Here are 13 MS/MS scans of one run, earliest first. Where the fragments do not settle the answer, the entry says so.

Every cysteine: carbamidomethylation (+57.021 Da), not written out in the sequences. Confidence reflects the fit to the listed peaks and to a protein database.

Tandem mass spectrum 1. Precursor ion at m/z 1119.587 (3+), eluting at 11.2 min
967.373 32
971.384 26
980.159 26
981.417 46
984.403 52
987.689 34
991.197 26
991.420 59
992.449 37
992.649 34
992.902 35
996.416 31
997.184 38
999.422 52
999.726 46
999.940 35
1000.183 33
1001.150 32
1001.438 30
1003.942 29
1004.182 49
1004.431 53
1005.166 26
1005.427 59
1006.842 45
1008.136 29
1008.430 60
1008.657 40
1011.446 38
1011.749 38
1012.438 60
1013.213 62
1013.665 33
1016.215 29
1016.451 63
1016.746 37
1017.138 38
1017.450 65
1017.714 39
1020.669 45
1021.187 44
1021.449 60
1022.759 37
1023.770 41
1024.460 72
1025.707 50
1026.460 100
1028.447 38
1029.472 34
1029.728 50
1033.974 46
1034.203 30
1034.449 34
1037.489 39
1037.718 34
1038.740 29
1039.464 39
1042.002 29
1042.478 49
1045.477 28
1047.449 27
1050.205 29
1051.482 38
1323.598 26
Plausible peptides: no reliable match

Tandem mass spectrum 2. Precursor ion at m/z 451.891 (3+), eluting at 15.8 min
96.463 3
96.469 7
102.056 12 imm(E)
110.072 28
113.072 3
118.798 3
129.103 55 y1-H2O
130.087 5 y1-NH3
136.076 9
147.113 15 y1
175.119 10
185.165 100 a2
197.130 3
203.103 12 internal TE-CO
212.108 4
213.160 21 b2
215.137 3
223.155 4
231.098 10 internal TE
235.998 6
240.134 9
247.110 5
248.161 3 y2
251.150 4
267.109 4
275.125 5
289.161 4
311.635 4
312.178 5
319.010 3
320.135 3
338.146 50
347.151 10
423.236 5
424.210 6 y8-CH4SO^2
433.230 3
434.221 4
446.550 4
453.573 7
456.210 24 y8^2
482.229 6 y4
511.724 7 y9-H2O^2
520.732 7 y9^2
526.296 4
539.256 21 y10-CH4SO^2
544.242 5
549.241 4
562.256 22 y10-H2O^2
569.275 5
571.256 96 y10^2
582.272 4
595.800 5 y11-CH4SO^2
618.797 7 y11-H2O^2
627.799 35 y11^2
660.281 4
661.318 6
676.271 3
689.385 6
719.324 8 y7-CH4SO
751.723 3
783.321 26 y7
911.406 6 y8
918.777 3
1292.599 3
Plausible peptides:
* VITEKGEDSM[Oxidation]TK (0.99)

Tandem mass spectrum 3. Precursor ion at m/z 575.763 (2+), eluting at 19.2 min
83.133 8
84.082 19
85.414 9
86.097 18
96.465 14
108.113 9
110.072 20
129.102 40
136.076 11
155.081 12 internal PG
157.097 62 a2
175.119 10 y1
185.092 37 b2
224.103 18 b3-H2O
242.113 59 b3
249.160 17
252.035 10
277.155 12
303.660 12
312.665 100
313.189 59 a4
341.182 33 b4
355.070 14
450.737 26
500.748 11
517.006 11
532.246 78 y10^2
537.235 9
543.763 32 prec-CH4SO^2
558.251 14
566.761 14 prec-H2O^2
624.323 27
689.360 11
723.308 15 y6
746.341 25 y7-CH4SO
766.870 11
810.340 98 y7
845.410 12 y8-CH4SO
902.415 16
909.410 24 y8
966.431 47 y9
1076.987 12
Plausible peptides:
* SPGVSDM[Oxidation]GTQR (0.95)

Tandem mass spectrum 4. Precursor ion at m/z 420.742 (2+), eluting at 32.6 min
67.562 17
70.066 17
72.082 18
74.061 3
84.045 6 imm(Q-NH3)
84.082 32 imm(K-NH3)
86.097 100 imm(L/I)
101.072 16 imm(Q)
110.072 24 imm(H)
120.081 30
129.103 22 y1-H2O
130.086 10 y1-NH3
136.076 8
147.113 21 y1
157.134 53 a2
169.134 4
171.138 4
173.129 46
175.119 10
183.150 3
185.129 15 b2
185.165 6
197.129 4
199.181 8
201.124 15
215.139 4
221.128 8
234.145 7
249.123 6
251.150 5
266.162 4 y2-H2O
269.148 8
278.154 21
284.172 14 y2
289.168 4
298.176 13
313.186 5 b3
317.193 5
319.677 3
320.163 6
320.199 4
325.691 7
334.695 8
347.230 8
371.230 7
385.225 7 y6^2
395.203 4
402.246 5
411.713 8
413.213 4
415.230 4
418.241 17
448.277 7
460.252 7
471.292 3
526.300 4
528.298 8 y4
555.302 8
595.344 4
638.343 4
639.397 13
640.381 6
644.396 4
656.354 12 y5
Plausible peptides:
* ALQMLHK (0.70)

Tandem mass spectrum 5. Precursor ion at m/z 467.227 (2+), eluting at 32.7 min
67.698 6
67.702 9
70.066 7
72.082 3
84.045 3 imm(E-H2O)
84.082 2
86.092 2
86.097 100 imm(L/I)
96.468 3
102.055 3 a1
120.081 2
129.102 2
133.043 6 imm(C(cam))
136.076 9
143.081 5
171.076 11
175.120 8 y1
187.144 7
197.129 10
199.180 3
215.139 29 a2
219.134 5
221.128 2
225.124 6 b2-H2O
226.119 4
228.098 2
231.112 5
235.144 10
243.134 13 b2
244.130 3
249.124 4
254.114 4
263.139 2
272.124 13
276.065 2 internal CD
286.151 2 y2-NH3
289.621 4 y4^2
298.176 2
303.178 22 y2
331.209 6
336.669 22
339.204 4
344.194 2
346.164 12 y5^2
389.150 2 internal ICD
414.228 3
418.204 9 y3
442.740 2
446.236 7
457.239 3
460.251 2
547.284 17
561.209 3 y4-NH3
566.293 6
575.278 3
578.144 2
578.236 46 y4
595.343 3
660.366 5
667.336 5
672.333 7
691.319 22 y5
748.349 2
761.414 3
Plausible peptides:
* ELICDQR (0.75)

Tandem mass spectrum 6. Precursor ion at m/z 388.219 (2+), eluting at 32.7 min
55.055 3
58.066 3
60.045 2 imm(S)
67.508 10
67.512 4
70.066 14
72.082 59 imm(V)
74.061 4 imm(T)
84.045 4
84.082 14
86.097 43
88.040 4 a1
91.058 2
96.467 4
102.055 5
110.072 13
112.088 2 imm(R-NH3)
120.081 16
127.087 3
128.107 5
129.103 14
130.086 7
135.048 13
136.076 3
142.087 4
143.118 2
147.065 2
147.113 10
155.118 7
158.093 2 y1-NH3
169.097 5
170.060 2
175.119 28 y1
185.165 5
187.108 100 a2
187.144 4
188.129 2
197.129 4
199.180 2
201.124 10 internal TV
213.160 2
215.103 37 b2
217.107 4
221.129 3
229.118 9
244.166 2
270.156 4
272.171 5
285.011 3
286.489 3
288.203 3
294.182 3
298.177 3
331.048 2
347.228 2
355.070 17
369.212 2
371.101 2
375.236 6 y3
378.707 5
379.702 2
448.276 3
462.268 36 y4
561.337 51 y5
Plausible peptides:
* DVVSTVR (0.55)

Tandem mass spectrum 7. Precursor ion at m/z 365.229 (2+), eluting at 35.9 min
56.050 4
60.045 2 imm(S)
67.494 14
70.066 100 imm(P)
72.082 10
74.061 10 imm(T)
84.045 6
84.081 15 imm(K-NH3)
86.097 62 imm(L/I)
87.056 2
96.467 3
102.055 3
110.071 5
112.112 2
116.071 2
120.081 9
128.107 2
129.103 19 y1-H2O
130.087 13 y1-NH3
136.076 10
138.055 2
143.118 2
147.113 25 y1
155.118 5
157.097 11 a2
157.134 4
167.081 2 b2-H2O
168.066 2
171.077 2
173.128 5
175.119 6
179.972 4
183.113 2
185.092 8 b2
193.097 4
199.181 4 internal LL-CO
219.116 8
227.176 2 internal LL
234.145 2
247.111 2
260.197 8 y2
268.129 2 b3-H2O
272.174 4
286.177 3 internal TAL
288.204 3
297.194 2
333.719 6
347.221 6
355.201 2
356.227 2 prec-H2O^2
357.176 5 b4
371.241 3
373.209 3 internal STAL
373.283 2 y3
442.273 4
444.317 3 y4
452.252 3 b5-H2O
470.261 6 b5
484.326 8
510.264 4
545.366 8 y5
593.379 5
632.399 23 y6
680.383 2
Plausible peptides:
* PSTALLK (0.50)
* PSTAIIK (0.50)
These differ only by I and L, which have the same mass.

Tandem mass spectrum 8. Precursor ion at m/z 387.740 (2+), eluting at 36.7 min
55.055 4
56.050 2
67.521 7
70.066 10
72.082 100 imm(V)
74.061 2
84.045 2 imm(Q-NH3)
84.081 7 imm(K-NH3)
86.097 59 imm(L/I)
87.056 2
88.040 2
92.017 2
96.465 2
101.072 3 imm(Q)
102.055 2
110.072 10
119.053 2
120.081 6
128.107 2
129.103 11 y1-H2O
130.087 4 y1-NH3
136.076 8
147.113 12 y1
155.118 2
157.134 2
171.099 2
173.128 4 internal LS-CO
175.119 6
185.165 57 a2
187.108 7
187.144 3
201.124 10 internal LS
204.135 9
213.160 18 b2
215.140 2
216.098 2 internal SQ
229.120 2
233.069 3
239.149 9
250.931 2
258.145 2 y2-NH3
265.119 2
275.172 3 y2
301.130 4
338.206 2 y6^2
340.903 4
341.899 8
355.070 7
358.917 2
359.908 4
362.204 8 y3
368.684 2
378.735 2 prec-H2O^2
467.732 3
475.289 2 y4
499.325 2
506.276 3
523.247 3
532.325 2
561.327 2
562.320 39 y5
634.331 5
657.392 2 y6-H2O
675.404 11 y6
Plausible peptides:
* VLSLSQK (0.95)

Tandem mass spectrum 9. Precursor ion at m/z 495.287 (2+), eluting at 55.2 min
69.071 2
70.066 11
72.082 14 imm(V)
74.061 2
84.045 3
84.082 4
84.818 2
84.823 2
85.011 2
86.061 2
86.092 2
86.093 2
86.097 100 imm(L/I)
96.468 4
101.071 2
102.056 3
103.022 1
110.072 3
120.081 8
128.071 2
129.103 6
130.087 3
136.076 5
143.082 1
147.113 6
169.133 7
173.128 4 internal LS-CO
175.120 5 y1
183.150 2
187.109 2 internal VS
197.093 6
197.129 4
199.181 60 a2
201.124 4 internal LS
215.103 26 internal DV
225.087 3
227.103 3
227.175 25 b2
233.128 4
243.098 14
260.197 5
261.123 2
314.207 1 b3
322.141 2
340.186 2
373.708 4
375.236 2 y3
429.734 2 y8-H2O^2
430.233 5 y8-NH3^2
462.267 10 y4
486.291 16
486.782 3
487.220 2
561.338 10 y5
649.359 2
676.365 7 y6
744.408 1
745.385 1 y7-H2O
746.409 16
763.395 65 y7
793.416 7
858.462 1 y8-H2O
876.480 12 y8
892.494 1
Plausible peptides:
* ILSDVSISR (0.95)

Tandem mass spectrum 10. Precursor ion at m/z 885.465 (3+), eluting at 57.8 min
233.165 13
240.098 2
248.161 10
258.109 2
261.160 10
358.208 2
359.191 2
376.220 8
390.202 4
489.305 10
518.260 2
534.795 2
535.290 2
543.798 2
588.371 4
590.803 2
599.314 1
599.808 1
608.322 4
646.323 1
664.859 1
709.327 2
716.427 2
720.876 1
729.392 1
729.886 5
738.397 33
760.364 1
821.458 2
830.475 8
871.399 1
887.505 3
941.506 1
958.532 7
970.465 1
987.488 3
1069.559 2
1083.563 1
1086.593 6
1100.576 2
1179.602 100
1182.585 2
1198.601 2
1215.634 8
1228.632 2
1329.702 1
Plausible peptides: no confident match

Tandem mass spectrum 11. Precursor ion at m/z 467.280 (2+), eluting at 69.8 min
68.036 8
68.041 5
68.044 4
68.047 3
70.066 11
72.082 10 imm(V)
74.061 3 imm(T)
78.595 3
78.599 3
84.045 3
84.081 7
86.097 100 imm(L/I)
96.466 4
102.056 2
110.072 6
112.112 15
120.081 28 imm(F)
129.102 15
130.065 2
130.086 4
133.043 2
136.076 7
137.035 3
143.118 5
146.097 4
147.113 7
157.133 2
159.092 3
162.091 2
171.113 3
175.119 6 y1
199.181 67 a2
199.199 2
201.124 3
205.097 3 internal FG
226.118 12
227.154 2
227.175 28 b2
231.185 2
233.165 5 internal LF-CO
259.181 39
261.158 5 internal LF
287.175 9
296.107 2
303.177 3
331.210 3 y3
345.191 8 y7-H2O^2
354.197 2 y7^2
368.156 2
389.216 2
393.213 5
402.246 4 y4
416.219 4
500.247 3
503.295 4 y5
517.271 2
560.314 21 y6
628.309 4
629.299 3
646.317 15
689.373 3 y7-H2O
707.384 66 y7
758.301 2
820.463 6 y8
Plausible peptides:
* LLFGTAGVR (0.98)

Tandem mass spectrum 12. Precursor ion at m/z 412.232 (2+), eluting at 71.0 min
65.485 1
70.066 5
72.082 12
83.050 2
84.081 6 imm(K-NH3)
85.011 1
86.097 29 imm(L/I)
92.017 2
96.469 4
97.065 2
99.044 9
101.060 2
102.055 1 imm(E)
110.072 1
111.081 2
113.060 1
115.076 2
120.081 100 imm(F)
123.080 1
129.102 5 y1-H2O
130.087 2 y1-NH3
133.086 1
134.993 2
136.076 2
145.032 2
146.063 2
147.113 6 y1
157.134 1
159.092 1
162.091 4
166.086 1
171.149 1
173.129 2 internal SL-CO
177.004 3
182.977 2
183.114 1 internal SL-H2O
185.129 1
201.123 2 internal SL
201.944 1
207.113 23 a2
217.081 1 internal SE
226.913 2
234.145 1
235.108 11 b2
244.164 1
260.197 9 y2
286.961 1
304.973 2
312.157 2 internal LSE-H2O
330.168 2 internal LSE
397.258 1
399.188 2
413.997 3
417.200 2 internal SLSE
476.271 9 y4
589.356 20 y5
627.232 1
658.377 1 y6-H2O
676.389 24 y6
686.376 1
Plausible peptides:
* FSLSELK (0.75)

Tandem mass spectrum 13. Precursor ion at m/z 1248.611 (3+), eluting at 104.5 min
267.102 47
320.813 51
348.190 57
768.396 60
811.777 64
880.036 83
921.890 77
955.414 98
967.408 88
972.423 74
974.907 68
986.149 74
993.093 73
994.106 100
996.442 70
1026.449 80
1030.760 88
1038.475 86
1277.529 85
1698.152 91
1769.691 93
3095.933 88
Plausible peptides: none found

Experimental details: Species listed for the study: Caenorhabditis briggsae and Pristionchus pacificus. The peptides come from proteins digested with trypsin. Instrument used: Q Exactive Plus. Fragmentation used: HCD.